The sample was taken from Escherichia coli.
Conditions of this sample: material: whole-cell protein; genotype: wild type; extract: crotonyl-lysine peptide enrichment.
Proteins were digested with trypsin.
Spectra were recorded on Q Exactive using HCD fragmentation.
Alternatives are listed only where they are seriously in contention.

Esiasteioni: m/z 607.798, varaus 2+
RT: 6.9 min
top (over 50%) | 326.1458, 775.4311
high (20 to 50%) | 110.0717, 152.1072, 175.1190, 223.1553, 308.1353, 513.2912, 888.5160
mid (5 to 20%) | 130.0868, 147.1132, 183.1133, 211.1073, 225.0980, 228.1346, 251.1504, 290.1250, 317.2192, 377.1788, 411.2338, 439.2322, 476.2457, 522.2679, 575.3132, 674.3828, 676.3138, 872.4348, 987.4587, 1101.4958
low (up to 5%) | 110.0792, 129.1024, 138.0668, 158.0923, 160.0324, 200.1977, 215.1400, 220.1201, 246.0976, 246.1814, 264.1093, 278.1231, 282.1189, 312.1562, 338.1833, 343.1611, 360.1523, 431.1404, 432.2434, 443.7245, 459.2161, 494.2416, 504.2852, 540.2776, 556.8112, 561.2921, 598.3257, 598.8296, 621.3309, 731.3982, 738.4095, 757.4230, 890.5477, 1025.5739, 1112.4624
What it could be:
1) LNDK(+68.03)DEDAVK - 0.90
Mods: crotonylation on K4
Chemical formula: C51H83N13O21
Bonds covered: 9 of 9
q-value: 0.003
Protein match: Ribosome-binding factor A (rbfA, P0A7G4)
Position in protein: 57-66
Species: Escherichia coli
Cleavage: one end was not made by the enzyme
Order not shown by the fragments: none
Peak labels: 147.1132 y1 +K; 246.1814 y2 +V; 317.2192 y3 +A; 432.2434 y4 +D; 561.2921 y5 +E; 676.3138 y6 +D; 872.4348 y7 +K(+68.03); 987.4587 y8 +D; 494.2416 y8(2+); 1101.4958 y9 +N; 228.1346 b2 +LN; 343.1611 b3 +D; 129.1024 y1-H2O; 130.0868 y1-NH3; 211.1073 b2-NH3